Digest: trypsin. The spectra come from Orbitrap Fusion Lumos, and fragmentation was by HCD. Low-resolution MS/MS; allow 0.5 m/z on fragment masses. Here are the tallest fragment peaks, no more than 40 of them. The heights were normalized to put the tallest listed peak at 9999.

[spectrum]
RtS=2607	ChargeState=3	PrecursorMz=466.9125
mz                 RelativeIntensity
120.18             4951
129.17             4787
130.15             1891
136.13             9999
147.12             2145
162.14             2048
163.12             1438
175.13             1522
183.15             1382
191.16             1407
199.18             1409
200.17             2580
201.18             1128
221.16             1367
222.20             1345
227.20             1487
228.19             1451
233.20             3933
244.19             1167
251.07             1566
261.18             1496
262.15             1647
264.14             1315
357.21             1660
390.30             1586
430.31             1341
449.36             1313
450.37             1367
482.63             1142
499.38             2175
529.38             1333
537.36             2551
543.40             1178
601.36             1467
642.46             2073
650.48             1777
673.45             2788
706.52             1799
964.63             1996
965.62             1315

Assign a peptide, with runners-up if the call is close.
YDGVSNLLFKDK
Match confidence: 0.99

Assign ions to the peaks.
147.12: y1 +K | 262.15: y2 +D | 390.30: y3 +K | 537.36: y4 +F | 650.48: y5 +L | 964.63: y8 +SNL | 129.17: y1-18 | 244.19: y2-18 | 430.31: y7-18^2 | 261.18: b2-18 | 251.07: a2 | 120.18: imm. F | 136.13: imm. Y | 965.62: y8 M+1